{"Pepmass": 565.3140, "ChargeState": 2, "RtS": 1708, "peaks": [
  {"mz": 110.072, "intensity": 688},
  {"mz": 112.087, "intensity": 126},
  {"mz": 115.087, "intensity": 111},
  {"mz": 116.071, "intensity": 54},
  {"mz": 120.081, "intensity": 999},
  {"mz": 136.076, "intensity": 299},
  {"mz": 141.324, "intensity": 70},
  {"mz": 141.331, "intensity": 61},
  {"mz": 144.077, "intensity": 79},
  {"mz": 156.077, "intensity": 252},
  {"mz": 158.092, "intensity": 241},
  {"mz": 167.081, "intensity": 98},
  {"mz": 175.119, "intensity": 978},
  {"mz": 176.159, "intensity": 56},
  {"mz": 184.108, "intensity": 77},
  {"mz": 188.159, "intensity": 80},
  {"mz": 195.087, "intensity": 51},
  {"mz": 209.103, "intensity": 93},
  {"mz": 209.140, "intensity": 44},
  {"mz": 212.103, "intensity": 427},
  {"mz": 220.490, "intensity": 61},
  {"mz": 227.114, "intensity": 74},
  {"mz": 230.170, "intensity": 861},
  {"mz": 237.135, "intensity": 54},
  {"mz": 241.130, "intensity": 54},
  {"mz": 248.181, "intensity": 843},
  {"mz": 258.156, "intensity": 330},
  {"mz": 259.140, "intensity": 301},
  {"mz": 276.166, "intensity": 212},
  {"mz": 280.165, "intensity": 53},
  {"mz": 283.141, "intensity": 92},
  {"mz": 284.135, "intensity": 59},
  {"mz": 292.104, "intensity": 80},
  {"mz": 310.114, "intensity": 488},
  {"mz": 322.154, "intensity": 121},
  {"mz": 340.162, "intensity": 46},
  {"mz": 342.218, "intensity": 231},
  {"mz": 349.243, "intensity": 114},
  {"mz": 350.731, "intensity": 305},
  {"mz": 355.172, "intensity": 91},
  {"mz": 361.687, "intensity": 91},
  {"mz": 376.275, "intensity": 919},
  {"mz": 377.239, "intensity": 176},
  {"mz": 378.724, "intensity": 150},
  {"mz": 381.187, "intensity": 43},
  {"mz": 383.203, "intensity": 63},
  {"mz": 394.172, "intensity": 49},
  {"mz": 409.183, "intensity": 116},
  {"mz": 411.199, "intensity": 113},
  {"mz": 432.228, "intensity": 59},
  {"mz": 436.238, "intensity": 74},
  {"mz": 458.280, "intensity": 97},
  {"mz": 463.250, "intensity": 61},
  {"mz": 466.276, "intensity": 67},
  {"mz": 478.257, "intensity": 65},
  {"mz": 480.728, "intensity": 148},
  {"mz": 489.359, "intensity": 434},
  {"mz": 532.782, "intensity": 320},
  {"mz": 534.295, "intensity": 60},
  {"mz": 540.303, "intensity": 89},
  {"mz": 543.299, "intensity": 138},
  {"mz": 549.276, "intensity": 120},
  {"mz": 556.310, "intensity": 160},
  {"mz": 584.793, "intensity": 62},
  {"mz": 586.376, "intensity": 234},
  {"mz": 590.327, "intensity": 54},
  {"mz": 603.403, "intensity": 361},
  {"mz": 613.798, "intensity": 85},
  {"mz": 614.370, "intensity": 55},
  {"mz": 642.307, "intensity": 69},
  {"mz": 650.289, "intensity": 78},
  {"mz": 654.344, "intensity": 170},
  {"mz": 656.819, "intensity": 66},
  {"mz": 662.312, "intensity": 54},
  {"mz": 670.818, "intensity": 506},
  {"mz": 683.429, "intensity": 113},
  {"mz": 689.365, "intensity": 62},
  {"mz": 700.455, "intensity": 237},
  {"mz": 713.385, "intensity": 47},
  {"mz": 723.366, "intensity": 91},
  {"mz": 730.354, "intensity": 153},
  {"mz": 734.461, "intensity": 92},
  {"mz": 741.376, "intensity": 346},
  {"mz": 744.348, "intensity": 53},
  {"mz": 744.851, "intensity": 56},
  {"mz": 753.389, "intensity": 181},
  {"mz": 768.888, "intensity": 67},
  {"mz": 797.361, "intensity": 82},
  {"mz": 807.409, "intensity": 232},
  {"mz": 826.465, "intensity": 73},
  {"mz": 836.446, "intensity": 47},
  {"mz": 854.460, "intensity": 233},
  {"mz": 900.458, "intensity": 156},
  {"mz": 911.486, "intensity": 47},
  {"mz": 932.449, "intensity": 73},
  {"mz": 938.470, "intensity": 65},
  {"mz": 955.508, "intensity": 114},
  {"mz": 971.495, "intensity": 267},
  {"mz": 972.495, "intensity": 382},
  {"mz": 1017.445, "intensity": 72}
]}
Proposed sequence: (+229.16)-FYNSLTR
ID confidence: secure, 99%
Modifications: a TMT 6/10/11-plex tag on the N-terminus; Formula: C49[13C]4H81N12[15N]O14; Error: +0.4 ppm; Backbone bonds with an ion: 6 of 6; Taxon: Oceanidesulfovibrio marinus; Precursor neutral mass: 1128.613 Da; Order taken from the database: none
Peak annotations:
ion	m/z
F immonium	120.081
y1	175.119
intact tag	230.170
b4	741.376
y2-H2O	258.156
y2-NH3	259.140
Y immonium	136.076
y1-NH3	158.092
b5	854.460
y2	276.166
y6	753.389
b1	377.239
b3	654.344
p-H2O++	556.310
R-NH3 immonium	112.087
b6	955.508
a1	349.243
b4-H2O	723.366
b2	540.303
a5	826.465
y5	590.327
a4	713.385
b5-H2O	836.446

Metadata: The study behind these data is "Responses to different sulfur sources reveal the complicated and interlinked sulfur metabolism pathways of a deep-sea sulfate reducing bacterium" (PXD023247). Sampled organism(s): Oceanidesulfovibrio marinus. Sample conditions: run type: fraction series; strain: CS1; material: cells. Protein digestion was performed with trypsin. Which instrument and fragmentation? Q Exactive Plus and HCD.